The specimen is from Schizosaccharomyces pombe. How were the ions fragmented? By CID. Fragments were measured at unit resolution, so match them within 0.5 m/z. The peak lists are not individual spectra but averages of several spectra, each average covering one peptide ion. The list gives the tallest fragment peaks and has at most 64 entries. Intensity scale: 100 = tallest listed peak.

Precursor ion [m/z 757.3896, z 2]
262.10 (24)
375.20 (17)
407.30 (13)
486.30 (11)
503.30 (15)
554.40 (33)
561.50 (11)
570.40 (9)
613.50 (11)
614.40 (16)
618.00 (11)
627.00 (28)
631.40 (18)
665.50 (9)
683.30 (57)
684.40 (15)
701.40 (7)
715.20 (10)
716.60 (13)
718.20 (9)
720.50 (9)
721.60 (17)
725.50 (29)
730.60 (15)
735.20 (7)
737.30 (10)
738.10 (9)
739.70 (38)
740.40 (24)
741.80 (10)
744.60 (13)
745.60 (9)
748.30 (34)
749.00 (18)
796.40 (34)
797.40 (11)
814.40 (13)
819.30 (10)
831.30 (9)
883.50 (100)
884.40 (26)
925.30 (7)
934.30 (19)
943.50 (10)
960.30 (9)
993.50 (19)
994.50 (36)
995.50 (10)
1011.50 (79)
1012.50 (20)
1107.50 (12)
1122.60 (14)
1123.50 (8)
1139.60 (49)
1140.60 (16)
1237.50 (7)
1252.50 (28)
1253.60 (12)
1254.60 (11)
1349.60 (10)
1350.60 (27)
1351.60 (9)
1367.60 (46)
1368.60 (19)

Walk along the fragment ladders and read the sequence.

The precursor sits at m/z 757.3896 with charge 2+, so the neutral mass is 1512.765 Da.

For the y series, read from the C-terminus and start from water plus a proton (19.018):
y(n) 407.30: +388.28 = a gap of unknown composition
y(n) 554.40: +147.10 = tentatively F, or M(+15.99)
y(n) 683.30: +128.90 = E
y(n) 796.40: +113.10 = L/I
y(n) 883.50: +87.10 = S
y(n) 1011.50: +128.00 = K/Q
y(n) 1139.60: +128.10 = K/Q
y(n) 1252.50: +112.90 = L/I
Last y -> MH+ (whole peptide): 261.27 = a gap consistent with F + N, or M(+15.99) + N

The b ions, taken from the N-terminus, build up from a proton (1.007):
b2 262.10: +261.09 = a gap consistent with F + N, or M(+15.99) + N
b3 375.20: +113.10 = L/I
b4 503.30: +128.10 = K/Q
b5 631.40: +128.10 = K/Q
b6 718.20: +86.80 = S
b7 831.30: +113.10 = L/I
b9 1107.50: +276.20 = a gap consistent with E + F, or E + M(+15.99), or L/I + Y
b11 1367.60: +260.10 = a gap consistent with E + M, or F + L/I, or L/I + M(+15.99), or P + Y
From the last b ion up to MH+ less water: 128.16 = K/Q

Reading, N- to C-terminus: <261.09>L(K/Q)(K/Q)SLE<147.10><260.10>(K/Q) (unresolved stretches are given as masses). Mass does not tell L from I, so L stands for either.

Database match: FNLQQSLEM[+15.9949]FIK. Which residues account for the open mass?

261.09 = FN (calculated 261.111)
147.10 = M[+15.9949] (calculated 147.035)
260.10 = FI (calculated 260.152)
Peptide mass: 1512.765 Da (calculated).

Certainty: 99%
Assigned peaks: 407.30 is y3; 554.40 is y4; 683.30 is y5; 796.40 is y6; 883.50 is y7; 1011.50 is y8; 1139.60 is y9; 570.40 is y9 2+; 1252.50 is y10; 627.00 is y10 2+; 262.10 is b2; 375.20 is b3; 503.30 is b4; 631.40 is b5; 718.20 is b6; 831.30 is b7; 1107.50 is b9; 1367.60 is b11; 993.50 is y8-H2O; 994.50 is y8-NH3; 486.30 is b4-NH3; 701.40 is b6-NH3; 814.40 is b7-NH3; 943.50 is b8-NH3; 1237.50 is b10-NH3; 1349.60 is b11-H2O; 1350.60 is b11-NH3; 748.30 is prec-H2O 2+; 684.40 is y5 isotope; 797.40 is y6 isotope; 884.40 is y7 isotope; 995.50 is y8-NH3 isotope; 1012.50 is y8 isotope; 1140.60 is y9 isotope; 1253.60 is y10 isotope; 1351.60 is b11-NH3 isotope; 1368.60 is b11 isotope